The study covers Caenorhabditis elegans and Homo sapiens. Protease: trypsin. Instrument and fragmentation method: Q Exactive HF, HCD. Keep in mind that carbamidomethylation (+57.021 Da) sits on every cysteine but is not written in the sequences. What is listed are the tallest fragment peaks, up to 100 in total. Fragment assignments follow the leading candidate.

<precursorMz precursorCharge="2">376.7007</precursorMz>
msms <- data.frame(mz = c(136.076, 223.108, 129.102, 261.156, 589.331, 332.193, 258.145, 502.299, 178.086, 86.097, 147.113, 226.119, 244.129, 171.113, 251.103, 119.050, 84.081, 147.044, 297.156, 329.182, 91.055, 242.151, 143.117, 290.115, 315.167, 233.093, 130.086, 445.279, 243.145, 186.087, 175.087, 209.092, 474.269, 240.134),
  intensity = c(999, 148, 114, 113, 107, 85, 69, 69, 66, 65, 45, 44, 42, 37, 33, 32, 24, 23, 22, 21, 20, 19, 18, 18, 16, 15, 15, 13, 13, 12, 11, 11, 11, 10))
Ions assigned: 147.113 [y1 +K]; 261.156 [y2 +N]; 332.193 [y3 +A]; 445.279 [y4 +L]; 502.299 [y5 +G]; 589.331 [y6 +S]; 251.103 [b2 +YS]; 129.102 [y1-H2O]; 130.086 [y1-NH3]; 243.145 [y2-H2O]; 244.129 [y2-NH3]; 315.167 [y3-NH3]; 233.093 [b2-H2O]; 290.115 [b3-H2O]; 223.108 [a2]; 143.117 [internal-GL-CO]; 171.113 [internal-GL]; 186.087 [internal-AN]; 240.134 [internal-SGL-H2O]; 242.151 [internal-GLA]; 258.145 [internal-SGL]; 329.182 [internal-SGLA]; 84.081 [immonium K-NH3]; 86.097 [immonium L/I]; 136.076 [immonium Y]
Sequence: YSGLANK (99%)
PTMs: none; Chemical formula: C33H53N9O11; Error: +0.5 ppm; Bonds covered: 6 of 6; Protein's organism: Caenorhabditis elegans; Observed mass: 751.387 Da; Order not shown by the fragments: none